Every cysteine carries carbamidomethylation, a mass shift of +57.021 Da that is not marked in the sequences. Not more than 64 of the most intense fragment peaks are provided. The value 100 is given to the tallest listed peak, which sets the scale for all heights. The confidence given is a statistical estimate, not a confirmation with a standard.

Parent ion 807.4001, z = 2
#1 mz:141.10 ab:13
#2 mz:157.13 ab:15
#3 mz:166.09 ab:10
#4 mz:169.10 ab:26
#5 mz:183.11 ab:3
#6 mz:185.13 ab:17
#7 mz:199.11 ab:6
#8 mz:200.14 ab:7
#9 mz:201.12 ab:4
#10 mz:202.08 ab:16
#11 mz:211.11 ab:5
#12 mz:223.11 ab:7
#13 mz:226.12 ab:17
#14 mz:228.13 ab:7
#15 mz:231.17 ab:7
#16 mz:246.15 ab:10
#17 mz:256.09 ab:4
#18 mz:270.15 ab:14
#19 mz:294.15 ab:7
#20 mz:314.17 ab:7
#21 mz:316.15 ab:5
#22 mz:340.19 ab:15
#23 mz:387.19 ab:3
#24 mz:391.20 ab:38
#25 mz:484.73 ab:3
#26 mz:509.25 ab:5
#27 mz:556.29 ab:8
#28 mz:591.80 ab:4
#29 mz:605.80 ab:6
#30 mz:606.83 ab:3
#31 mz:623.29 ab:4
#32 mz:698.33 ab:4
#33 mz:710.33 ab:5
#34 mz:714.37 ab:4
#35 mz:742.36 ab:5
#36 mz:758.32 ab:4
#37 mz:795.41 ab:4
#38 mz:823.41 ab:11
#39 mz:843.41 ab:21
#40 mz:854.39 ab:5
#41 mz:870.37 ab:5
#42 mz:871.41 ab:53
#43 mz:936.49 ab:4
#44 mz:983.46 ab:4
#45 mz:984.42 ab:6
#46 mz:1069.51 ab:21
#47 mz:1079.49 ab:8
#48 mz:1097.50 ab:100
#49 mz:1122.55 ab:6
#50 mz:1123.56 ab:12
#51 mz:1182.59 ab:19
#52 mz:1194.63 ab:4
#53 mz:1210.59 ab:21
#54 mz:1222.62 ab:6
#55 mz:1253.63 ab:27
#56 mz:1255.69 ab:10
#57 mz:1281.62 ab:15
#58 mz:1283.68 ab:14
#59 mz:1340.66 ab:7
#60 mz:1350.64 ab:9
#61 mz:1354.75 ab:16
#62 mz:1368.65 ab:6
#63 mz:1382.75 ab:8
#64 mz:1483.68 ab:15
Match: LNGDRWEPELASNL, confident, 99%
Chemical formula: C70H108N20O24
Calculated monoisotopic mass: 1612.7845 Da
Share of listed intensity explained: 55%
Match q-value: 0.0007
Organism: Caenorhabditis elegans
Observed mass: 1612.786 Da
Stretches of unproven order: L1-N2, G3-R5, N13-L14
Annotated peaks: a2 at 200.14, b2-NH3 at 211.11, b2 at 228.13, y2 at 246.15, internal-ELA at 314.17, y3-NH3 at 316.15, internal-PEL at 340.19, y4-NH3 at 387.19, b8²⁺ at 484.73, b5 at 556.29, b10²⁺ at 605.80, a6 at 714.37, b6 at 742.36, a7 at 843.41, b7-NH3 at 854.39, b7 at 871.41, a9 at 1069.51, b9-H2O at 1079.49, b9 at 1097.50, a10 at 1182.59, b10 at 1210.59, a11 at 1253.63, b11 at 1281.62, a12 at 1340.66, b12-H2O at 1350.64, b12 at 1368.65, y13-NH3 at 1483.68

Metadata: The sample analysed here came from Caenorhabditis elegans. Sample conditions: strain: syp-4::ha(ie29); gfp::cosa-1(meIs8); genotype: HA-tagged SYP-4, GFP-tagged COSA-1; material: meiotic nuclei from germline; time: young adult (48 hours after L1); medium: peptone-enriched nematode growth medium with E. coli OP50; treatment: bait: anti-HA antibody (SYP-4::HA); extract: anti-HA immunoprecipitation, in-gel digestion. Proteins were subjected to digestion with chymotrypsin.